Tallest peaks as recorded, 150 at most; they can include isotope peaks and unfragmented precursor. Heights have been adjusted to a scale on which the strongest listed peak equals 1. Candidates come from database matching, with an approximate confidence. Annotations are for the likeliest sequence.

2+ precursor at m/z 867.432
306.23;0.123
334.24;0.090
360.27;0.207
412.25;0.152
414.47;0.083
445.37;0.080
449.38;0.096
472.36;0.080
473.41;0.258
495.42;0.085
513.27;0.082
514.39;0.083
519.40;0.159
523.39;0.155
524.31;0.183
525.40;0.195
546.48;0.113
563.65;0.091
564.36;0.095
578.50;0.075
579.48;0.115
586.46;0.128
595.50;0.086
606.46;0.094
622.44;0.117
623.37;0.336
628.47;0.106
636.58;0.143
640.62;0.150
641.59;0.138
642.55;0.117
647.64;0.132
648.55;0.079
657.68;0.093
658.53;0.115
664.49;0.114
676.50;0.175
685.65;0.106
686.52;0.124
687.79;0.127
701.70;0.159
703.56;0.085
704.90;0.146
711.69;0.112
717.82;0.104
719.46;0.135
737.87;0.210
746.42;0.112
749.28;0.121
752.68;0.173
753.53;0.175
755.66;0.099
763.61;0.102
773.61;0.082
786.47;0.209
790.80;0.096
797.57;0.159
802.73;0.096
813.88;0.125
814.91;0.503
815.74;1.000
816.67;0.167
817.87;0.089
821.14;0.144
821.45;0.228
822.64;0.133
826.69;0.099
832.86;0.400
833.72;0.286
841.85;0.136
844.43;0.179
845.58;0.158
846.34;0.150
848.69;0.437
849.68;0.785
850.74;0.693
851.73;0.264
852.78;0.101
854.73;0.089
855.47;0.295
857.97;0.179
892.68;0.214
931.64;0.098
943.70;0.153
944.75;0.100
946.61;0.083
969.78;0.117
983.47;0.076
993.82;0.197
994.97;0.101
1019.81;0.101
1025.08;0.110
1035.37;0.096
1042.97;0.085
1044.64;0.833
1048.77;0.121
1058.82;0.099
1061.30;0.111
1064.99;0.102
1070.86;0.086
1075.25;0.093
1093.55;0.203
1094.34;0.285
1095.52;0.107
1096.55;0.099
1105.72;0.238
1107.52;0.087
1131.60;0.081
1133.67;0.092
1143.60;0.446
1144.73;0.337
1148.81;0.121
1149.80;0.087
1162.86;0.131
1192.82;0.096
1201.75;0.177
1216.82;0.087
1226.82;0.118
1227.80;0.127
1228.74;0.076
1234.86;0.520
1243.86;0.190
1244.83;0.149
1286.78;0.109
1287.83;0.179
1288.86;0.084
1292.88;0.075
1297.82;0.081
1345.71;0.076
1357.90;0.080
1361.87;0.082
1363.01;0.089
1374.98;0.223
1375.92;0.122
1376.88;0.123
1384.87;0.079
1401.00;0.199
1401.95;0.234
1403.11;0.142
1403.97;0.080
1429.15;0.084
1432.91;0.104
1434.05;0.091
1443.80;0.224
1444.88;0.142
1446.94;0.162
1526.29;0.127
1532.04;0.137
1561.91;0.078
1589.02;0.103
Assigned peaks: 360.27 = y4; 473.41 = y5; 586.46 = y6; 815.74 = y8; 1058.82 = y10; 1286.78 = y12; 1401.00 = y13; 334.24 = b2; 676.50 = b5; 658.53 = b5-H2O; 773.61 = b6-NH3; 1131.60 = b9-NH3; 306.23 = a2; 816.67 = y8 iso1
Shortlist: {"[Carbamidomethyl]-YLNNNNEQTIIAGGR": "tentative, 40%", "something unlisted": "tentative, 60%"}
Neutral mass: 1732.849 Da

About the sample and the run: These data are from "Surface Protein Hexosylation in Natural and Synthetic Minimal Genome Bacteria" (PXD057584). Species listed for the study: Mycoplasmoides genitalium G37 and Mycoplasma mycoides subsp. capri str. GM12. The sample: strain: JCVI-Syn3A; material: membrane-enriched cell fraction; genotype: synthetic minimal genome; medium: SP4 medium with 3 mg/mL maltose; time: stationary phase; extract: trypsin/Lys-C digest, C18 cleanup. Enzyme used for proteolysis: trypsin. The instrument used was LTQ Orbitrap Velos Pro. Fragment tolerance: 0.5 m/z.